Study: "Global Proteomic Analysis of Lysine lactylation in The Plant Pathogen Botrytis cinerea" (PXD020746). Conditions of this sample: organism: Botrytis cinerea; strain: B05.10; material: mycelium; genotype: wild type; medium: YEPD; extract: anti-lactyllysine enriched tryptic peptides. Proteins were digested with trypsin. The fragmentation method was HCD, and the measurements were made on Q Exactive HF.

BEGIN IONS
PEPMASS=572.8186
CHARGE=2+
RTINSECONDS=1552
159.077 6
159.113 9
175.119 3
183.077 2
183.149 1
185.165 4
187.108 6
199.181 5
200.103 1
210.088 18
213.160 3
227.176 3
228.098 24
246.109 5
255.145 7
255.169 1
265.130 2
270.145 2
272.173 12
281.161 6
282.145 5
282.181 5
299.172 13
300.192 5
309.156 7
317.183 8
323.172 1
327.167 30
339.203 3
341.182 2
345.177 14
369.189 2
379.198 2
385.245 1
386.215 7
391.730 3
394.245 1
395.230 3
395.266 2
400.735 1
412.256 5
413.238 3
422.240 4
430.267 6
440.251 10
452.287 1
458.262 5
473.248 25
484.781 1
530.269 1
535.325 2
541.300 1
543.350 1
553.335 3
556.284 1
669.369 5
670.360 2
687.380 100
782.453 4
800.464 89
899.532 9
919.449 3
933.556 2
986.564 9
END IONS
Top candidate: GTSVILTSNPR - toss-up, 50%; alternatively GTSVIITSNPR - toss-up, 50%
Neutral mass: 1143.623 Da
Labelled peaks, assuming the first: y1 175.119; y2 272.173; y3 386.215; y4 473.248; y6 687.380; y7 800.464; y7++ 400.735; y8 899.532; y9 986.564; b2 159.077; b3 246.109; b4 345.177; b5 458.262; y2-NH3 255.145; y3-NH3 369.189; y5-H2O 556.284; y6-H2O 669.369; y7-H2O 782.453; y7-H2O++ 391.730; y9-H2O++ 484.781; b3-H2O 228.098; b4-H2O 327.167; b5-H2O 440.251; b6-H2O 553.335; a4 317.183; a5 430.267; SV-CO internal 159.113; VI-CO internal 185.165; SV internal 187.108; IL-CO internal 199.181; VI internal 213.160; IL internal 227.176; SVI-H2O internal 282.181; SVI internal 300.192